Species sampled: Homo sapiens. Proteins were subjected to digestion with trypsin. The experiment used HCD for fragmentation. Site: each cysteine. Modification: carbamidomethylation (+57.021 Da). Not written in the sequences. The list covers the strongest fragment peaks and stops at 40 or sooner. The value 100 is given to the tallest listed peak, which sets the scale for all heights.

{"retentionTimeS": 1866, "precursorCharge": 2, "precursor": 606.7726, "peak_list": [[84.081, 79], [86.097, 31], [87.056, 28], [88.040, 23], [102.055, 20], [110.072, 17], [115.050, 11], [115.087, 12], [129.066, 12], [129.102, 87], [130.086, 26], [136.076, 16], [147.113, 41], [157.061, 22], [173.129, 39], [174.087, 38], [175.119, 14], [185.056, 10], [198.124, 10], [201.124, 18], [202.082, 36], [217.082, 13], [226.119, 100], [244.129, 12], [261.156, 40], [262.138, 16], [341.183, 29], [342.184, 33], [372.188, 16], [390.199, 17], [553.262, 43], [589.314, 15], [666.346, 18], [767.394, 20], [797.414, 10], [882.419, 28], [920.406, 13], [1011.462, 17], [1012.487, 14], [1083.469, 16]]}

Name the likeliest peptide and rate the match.
NSEDTLYENK
Posterior probability: 99%

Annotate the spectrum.
84.081	immonium K-17
86.097	immonium L/I
87.056	a1
88.040	immonium D
102.055	immonium E
129.102	y1-18
130.086	y1-17
136.076	immonium Y
147.113	y1
174.087	a2
185.056	b2-17
202.082	b2
217.082	internal-SE
244.129	y2-17
261.156	y2
372.188	y3-18
390.199	y3
553.262	y4
666.346	y5
767.394	y6
882.419	y7
1011.462	y8

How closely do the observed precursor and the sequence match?
From the calculated m/z, 606.7726, an error of 0.0 ppm follows.